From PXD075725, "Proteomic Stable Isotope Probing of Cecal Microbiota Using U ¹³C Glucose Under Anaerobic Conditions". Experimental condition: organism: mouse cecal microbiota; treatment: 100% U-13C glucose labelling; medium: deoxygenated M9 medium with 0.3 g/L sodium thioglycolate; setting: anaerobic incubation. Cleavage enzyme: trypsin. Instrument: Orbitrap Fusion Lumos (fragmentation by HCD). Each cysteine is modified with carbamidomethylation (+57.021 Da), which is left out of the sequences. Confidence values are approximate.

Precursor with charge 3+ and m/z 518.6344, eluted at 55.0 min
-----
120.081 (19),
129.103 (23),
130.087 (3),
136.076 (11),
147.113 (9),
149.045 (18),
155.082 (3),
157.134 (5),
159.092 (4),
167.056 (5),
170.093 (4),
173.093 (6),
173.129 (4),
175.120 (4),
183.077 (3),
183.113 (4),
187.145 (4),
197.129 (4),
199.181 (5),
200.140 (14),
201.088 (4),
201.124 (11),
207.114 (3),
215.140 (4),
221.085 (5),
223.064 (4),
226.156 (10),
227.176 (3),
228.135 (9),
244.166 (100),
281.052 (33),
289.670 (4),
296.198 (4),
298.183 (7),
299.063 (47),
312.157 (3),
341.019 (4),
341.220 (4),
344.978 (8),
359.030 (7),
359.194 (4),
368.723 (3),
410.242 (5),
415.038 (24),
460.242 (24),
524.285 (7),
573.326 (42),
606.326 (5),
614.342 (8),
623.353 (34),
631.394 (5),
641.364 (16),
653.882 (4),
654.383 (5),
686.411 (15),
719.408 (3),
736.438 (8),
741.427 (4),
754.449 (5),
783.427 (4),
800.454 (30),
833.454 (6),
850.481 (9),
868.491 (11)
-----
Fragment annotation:
mz,ion
129.103,y1-H2O
130.087,y1-NH3
147.113,y1
173.093,a2
183.077,b2-H2O
187.145,internal LT-CO
197.129,internal LT-H2O
199.181,internal IL-CO
200.140,internal LN-CO
201.088,b2
215.140,internal LT
226.156,y2-H2O
227.176,internal IL
228.135,internal LN
244.166,y2
341.220,internal LNI
359.194,y3
368.723,b7-H2O++
410.242,b4-H2O
460.242,y4
524.285,b5-H2O
573.326,y5
623.353,b6-H2O
641.364,b6
686.411,y6
736.438,b7-H2O
754.449,b7
783.427,y7-NH3
800.454,y7
850.481,b8-H2O
868.491,b8
Candidate peptides: {"EAVKNVLNILTDPK": "99%"}
Modifications: none | Elemental formula: C69H120N18O22 | Monoisotopic mass: 1552.8825 Da | Precursor mass error: -0.7 ppm | Share of listed intensity explained: 60% | Bond coverage: 9 of 13